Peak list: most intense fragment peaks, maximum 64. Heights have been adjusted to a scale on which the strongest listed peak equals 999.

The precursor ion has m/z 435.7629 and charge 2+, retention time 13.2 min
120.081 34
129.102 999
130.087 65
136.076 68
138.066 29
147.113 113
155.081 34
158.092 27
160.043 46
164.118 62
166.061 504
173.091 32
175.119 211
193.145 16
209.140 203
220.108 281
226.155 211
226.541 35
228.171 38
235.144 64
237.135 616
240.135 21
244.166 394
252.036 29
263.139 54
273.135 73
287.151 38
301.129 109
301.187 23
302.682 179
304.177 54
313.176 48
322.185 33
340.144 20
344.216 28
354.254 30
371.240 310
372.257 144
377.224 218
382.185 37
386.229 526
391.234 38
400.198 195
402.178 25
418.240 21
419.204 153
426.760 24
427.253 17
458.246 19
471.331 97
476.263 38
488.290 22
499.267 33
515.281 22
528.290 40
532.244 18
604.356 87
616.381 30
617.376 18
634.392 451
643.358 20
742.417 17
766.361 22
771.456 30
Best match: VHYVKPK (prob. 99%)
Mods: none
Calculated mass: 869.5123 Da
Precursor error: -1.2 ppm
Protein: Uncharacterized protein (Ferpe_1037, H9UCA1)
Protein positions: 116-122
Species: Fervidobacterium pennivorans
Precursor neutral mass: 869.511 Da
Residues whose order the peaks leave open: none
Fragment annotation:
120.081 34 unassigned
129.102 999 y1-18
130.087 65 y1-17
136.076 68 immonium Y
138.066 29 unassigned
147.113 113 y1
155.081 34 unassigned
158.092 27 unassigned
160.043 46 unassigned
164.118 62 unassigned
166.061 504 unassigned
173.091 32 unassigned
175.119 211 unassigned
193.145 16 unassigned
209.140 203 a2
220.108 281 unassigned
226.155 211 y2-18
226.541 35 unassigned
228.171 38 int(VK)
235.144 64 int(YV-28)
237.135 616 b2
240.135 21 unassigned
244.166 394 y2
252.036 29 unassigned
263.139 54 int(YV)
273.135 73 int(HY-28)
287.151 38 unassigned
301.129 109 int(HY)
301.187 23 unassigned
302.682 179 unassigned
304.177 54 unassigned
313.176 48 unassigned
322.185 33 unassigned
340.144 20 unassigned
344.216 28 unassigned
354.254 30 unassigned
371.240 310 unassigned
372.257 144 y3
377.224 218 unassigned
382.185 37 b3-18
386.229 526 y6(2+)
391.234 38 int(YVK)
400.198 195 b3
402.178 25 unassigned
418.240 21 unassigned
419.204 153 unassigned
426.760 24 parent-18(2+)
427.253 17 parent-17(2+)
458.246 19 unassigned
471.331 97 y4
476.263 38 unassigned
488.290 22 int(YVKP)
499.267 33 b4
515.281 22 unassigned
528.290 40 int(HYVK)
532.244 18 unassigned
604.356 87 unassigned
616.381 30 unassigned
617.376 18 unassigned
634.392 451 y5
643.358 20 unassigned
742.417 17 unassigned
766.361 22 unassigned
771.456 30 y6

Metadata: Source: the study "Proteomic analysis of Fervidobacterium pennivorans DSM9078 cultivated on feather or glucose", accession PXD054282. The sample was prepared from Fervidobacterium pennivorans DSM 9078. Experimental condition: strain: DSM 9078; genome: CP003260. Protease: trypsin. Spectra were acquired on Orbitrap Exploris 480.